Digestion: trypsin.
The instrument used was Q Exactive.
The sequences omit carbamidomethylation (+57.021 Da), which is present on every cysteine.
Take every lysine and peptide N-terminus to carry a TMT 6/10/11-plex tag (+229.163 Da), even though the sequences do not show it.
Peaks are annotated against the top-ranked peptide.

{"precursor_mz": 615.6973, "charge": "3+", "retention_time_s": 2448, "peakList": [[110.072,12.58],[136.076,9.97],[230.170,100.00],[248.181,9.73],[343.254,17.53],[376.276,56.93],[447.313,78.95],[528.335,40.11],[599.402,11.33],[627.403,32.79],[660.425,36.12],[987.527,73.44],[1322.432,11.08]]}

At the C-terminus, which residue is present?
Lysine, i.e. K.

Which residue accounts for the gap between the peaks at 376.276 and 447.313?
They sit 71.037 apart, and that matches alanine (A) (residue mass 71.037).

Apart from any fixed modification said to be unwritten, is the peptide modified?
Modifications to report: none.

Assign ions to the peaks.
230.170 whole tag | 343.254 b1 | 376.276 y1 | 447.313 y2 | 528.335 b3 | 627.403 b4 | 660.425 y4 | 987.527 b8

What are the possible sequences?
INAVSSADVVNVAK - 99%

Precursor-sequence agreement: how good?
The calculated value is m/z 615.6997, and the resulting error is -3.9 ppm.

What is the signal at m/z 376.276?
At m/z 376.276 the ion is y1, which denotes the last residue (K), charge 1+.

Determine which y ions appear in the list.
y1, y2 and y4.

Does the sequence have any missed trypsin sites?
No missed sites.